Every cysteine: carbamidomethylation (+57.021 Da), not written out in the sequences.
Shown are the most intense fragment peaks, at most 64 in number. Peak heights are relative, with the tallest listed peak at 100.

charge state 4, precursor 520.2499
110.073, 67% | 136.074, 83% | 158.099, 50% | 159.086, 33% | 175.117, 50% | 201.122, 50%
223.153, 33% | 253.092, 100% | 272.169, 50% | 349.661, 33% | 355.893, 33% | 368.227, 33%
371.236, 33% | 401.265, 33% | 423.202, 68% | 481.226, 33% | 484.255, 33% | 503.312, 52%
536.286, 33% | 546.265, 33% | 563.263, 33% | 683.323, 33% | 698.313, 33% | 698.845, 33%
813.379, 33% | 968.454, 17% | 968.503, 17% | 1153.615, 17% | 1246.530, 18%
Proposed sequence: DHVQTYTQHIGDFTYPR
Estimated probability: 0.90
Mods: none | Molecular formula: C93H132N26O29 | Theoretical neutral mass: 2076.9654 Da | Mass error: +2.5 ppm | Cleavages seen: 7 of 16 | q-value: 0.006 | Stretches of unproven order: D1-H2, V3-T7, Q8-H9, I10-D12, T14-Y15
Annotated peaks: Imm-H at 110.073, Imm-Y at 136.074, y1+ at 175.117, b2+ at 253.092, y2+ at 272.169, b7++ at 423.202, y4+ at 536.286, b5-H2O+ at 563.263, b12++ at 698.313, b14-H2O++ at 813.379, y8+ at 968.503

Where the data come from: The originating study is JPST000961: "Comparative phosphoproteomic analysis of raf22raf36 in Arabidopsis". Organism of origin: Arabidopsis thaliana. The enzyme used for digestion was trypsin. Measured on TripleTOF 5600.